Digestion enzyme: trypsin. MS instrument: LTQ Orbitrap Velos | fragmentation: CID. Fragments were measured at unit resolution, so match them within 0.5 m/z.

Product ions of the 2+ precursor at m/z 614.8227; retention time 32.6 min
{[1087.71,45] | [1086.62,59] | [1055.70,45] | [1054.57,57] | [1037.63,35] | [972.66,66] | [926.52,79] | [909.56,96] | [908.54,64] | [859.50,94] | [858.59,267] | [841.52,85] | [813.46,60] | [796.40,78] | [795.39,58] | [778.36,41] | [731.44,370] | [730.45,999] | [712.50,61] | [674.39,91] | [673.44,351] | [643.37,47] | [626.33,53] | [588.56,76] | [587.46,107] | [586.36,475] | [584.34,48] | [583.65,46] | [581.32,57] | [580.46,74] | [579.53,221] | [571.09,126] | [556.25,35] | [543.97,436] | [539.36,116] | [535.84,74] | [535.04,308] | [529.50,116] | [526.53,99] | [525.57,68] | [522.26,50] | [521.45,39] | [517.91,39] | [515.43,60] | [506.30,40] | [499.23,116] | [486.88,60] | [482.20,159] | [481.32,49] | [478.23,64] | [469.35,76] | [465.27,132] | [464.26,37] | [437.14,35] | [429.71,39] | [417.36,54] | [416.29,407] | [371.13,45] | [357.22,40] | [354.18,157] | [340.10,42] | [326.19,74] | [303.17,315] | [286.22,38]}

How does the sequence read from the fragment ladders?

Precursor m/z 614.8227, charge 2+, neutral mass 1227.631 Da.

y ladder from the C-terminus, baseline water + proton = 19.018:
y2 303.17: +284.15 = possibly F + H, or H + M(+15.99), or K/Q + R
y3 416.29: +113.12 = L/I
y4 529.50: +113.21 = L/I
y5 586.36: +56.86 = G
y6 673.44: +87.08 = S
y7 730.45: +57.01 = G
y8 858.59: +128.14 = K/Q
y9 972.66: +114.07 = N
y? 1086.62: +113.96 = perhaps N, or G + G
From the end of the y ladder to the whole peptide (MH+): 142.02 = perhaps A + A

For the b series, read from the N-terminus and start from a proton (1.007):
b? 371.13: +370.12 = a gap (residues unknown)
b? 499.23: +128.10 = K/Q
b? 556.25: +57.02 = G
b? 643.37: +87.12 = S
b? 813.46: +170.09 = possibly A + V, or G + L/I
b? 926.52: +113.06 = L/I
b? 1054.57: +128.05 = K/Q
MH+ minus water minus the last b ion: 156.06 = R

So far the sequence reads [142.02][113.96]N(K/Q)GSGLL(K/Q)R, with masses in place of the unread parts. Any L could be I.

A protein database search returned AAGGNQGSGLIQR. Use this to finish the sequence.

AA weighs 142.074, for the gap of 142.02.
GG weighs 114.043, for the gap of 113.96.
Total: 1227.632 Da calculated, 1227.631 Da from the precursor.

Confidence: confident, 99%
Assigned peaks:
- 286.22: y2-NH3
- 303.17: y2
- 354.18: b5-NH3
- 371.13: b5
- 416.29: y3
- 417.36: y3 isotope
- 481.32: b6-H2O
- 482.20: b6-NH3
- 486.88: y9^2+
- 499.23: b6
- 515.43: y10^2+
- 529.50: y4
- 535.04: y11-H2O^2+
- 543.97: y11^2+
- 556.25: b7
- 579.53: y12^2+
- 586.36: y5
- 587.46: y5 isotope
- 626.33: b8-NH3
- 643.37: b8
- 673.44: y6
- 674.39: y6 isotope
- 712.50: y7-H2O
- 730.45: y7
- 731.44: y7 isotope
- 795.39: b10-H2O
- 796.40: b10-NH3
- 813.46: b10
- 841.52: y8-NH3
- 858.59: y8
- 859.50: y8 isotope
- 908.54: b11-H2O
- 909.56: b11-NH3
- 926.52: b11
- 972.66: y9
- 1054.57: b12
- 1055.70: b12 isotope
- 1086.62: y11
- 1087.71: y11 isotope